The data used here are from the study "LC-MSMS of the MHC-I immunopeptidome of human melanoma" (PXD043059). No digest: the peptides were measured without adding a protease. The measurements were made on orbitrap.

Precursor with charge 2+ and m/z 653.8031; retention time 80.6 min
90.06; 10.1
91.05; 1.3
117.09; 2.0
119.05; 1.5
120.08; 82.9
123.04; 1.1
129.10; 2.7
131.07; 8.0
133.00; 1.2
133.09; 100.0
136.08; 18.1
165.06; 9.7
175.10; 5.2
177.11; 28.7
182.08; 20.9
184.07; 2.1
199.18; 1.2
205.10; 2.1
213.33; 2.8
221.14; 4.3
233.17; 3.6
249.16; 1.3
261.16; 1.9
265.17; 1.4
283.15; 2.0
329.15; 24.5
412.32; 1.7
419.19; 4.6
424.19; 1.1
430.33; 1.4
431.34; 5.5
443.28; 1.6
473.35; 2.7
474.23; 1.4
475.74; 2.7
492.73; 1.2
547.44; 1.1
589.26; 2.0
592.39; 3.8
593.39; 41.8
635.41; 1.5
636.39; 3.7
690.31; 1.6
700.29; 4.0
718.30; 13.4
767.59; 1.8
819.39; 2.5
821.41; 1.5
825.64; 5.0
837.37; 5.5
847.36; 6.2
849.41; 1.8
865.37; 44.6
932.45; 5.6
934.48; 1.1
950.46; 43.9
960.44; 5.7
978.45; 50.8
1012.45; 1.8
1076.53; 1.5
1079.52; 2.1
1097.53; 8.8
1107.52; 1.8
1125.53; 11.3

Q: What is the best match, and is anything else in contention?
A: ETSRDEFIFY - 0.99

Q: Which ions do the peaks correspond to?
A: 120.08 = immonium F; 136.08 = immonium Y; 182.08 = y1; 233.17 = internal FI-CO; 261.16 = internal FI; 329.15 = y2; 474.23 = b4; 589.26 = b5; 690.31 = a6; 700.29 = b6-H2O; 718.30 = b6; 837.37 = a7; 847.36 = b7-H2O; 865.37 = b7; 950.46 = a8; 960.44 = b8-H2O; 978.45 = b8; 1097.53 = a9; 1107.52 = b9-H2O; 1125.53 = b9

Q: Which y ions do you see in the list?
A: y1 and y2.

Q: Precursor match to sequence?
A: Taking 653.8011 as the calculated m/z, the error equals +3.0 ppm.